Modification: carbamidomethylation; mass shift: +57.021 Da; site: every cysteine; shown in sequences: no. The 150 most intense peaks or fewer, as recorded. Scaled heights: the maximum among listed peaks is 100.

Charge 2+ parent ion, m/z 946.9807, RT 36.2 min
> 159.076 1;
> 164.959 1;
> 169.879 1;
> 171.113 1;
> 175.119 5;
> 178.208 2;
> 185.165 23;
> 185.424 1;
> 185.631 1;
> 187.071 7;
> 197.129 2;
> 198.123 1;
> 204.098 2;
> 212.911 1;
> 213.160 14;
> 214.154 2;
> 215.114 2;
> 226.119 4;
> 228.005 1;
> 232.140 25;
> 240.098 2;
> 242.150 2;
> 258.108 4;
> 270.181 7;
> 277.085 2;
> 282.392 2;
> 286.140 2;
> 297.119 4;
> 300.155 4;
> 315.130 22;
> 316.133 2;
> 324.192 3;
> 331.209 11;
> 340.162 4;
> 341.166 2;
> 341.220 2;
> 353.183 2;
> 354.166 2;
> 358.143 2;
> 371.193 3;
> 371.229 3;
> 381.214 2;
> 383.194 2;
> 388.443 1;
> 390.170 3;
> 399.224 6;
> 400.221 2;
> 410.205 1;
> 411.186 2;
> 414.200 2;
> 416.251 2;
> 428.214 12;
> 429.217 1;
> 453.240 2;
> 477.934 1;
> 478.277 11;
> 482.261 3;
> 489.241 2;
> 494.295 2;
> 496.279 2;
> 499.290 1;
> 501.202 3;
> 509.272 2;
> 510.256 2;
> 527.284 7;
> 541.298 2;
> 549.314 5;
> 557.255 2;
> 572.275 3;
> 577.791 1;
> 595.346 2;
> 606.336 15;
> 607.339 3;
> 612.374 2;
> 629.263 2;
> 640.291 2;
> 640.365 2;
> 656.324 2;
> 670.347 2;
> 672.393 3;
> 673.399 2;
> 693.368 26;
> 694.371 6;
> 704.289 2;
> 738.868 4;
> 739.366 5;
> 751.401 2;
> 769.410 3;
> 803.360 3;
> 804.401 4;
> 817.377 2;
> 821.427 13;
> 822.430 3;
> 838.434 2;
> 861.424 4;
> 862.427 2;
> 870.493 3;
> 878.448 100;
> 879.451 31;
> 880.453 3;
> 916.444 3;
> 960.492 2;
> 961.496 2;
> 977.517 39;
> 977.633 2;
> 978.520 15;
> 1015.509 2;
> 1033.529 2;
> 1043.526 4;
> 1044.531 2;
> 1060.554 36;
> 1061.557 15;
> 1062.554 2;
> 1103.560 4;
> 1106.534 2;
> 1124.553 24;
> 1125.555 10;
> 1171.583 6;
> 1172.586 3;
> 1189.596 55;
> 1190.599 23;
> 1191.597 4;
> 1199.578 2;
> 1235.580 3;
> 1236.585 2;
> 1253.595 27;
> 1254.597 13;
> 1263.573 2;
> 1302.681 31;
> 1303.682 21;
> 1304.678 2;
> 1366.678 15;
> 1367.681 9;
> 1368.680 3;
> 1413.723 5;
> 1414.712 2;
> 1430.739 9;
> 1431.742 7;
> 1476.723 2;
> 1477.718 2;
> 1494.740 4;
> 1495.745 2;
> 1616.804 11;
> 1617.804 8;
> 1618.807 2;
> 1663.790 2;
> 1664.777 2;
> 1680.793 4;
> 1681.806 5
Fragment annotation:
int GE-CO: 159.076
int IG: 171.113
y1+: 175.119
a2+: 185.165
int GE: 187.071
b2+: 213.160
int QL-CO: 214.154
y2-NH3+: 215.114
y2+: 232.140
int EQ-H2O: 240.098
int QL: 242.150
int EQ: 258.108
b3+: 270.181
int EM[+15.9949]: 277.085
int GEQ-H2O: 297.119
int IGE: 300.155
int GEQ: 315.130
int GEQ isotope: 316.133
y3+: 331.209
int EQL-H2O: 353.183
int EQL: 371.193
a4+: 371.229
b4-H2O+: 381.214
int LEM[+15.9949]: 390.170
b4+: 399.224
int IGEQ: 428.214
int IGEQ isotope: 429.217
y4+: 478.277
int LEM[+15.9949]V: 489.241
a5+: 499.290
b5-H2O+: 509.272
b5-NH3+: 510.256
b5+: 527.284
y5+: 549.314
y6+: 606.336
y6+ isotope: 607.339
a6+: 612.374
b6+: 640.365
y7+: 693.368
y7+ isotope: 694.371
y14-H2O++: 738.868
y14-NH3++: 739.366
b7-H2O+: 751.401
b7+: 769.410
y8-NH3+: 804.401
y8+: 821.427
y8+ isotope: 822.430
y9-NH3+: 861.424
y9-NH3+ isotope: 862.427
y9+: 878.448
y9+ isotope: 879.451
y9+ 2nd isotope: 880.453
b8+: 916.444
y10-NH3+: 960.492
y10-NH3+ isotope: 961.496
y10+: 977.517
y10+ isotope: 978.520
b9+: 1015.509
y11-CH4SO+: 1060.554
y11-CH4SO+ isotope: 1061.557
y11-CH4SO+ 2nd isotope: 1062.554
y11-H2O+: 1106.534
y11+: 1124.553
y11+ isotope: 1125.555
y12-CH4SO+: 1189.596
y12-CH4SO+ isotope: 1190.599
y12-CH4SO+ 2nd isotope: 1191.597
y12-H2O+: 1235.580
y12-H2O+ isotope: 1236.585
y12+: 1253.595
y12+ isotope: 1254.597
y13-CH4SO+: 1302.681
y13-CH4SO+ isotope: 1303.682
y13-CH4SO+ 2nd isotope: 1304.678
y13+: 1366.678
y13+ isotope: 1367.681
y13+ 2nd isotope: 1368.680
y14-CH4SO+: 1430.739
y14-CH4SO+ isotope: 1431.742
y14-H2O+: 1476.723
y14-H2O+ isotope: 1477.718
y14+: 1494.740
y14+ isotope: 1495.745
y16-CH4SO+: 1616.804
y16-CH4SO+ isotope: 1617.804
y16-CH4SO+ 2nd isotope: 1618.807
y16-NH3+: 1663.790
y16+: 1680.793
y16+ isotope: 1681.806
Candidate peptides: {"VIGEQLEM[+15.9949]VGQSGAFVGR": "99%"}
Modified residues: oxidation on M8
Elemental formula: C81H133N23O27S
Calculated mass: 1891.9462 Da
Error: +0.3 ppm
From protein: Beta-1,3-glucanase-like protein Glycoside hydrolase family 64 (Fjoh_4176, A5FC90)
Protein positions: 281-298
Species: Flavobacterium johnsoniae
Neutral mass: 1891.947 Da
Order not fixed by the main ion series: V1-I2

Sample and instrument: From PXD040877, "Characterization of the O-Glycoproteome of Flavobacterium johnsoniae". Sample organism: Flavobacterium johnsoniae UW101. Digestion of the proteins employed trypsin. Instrument used: Orbitrap Fusion Lumos.